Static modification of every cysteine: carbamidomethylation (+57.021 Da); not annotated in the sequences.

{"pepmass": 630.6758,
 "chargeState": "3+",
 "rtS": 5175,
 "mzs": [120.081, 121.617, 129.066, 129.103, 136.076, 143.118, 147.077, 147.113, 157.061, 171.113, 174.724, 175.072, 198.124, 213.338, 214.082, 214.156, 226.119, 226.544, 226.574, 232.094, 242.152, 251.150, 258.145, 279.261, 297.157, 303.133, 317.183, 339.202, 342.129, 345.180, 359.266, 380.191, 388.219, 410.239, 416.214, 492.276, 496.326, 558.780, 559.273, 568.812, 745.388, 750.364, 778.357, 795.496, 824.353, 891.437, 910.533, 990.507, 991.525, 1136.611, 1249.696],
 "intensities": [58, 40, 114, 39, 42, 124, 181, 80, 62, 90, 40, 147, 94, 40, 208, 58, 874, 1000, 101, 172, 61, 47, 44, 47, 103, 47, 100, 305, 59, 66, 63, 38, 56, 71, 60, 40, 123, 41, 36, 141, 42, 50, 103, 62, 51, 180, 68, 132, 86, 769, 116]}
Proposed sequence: SSGLAPQIPEDLWHLVK (confidence 0.99)
PTMs: none
Monoisotopic mass: 1889.0047 Da
Mass error: +0.5 ppm
Explained intensity: 47%
Backbone bonds with an ion: 10 of 16
From protein: Small ribosomal subunit protein uS15 N-terminal domain-containing protein (FOMPIDRAFT_1022986, S8EG86)
Residues the ladder does not order: P6-Q7, P9-D11, L12-W13, L15-V16
Ions assigned: 129.103 y1-H2O, 147.077 a2, 147.113 y1, 157.061 b2-H2O, 175.072 b2, 214.082 b3-H2O, 232.094 b3, 242.152 int(GLA), 258.145 int(SGL), 297.157 int(APQ), 317.183 a4, 339.202 int(PQI), 342.129 int(PED), 345.180 b4, 359.266 y3, 388.219 a5, 410.239 int(LAPQ), 416.214 b5, 496.326 y4, 568.812 y9²⁺, 778.357 int(PEDLWH), 795.496 y6, 1136.611 y9, 1249.696 y10

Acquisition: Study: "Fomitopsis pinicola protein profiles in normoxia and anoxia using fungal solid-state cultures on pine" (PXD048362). Source organism: Fomitopsis pinicola. The proteins had been digested by trypsin. Acquisition was done on Orbitrap Exploris 480.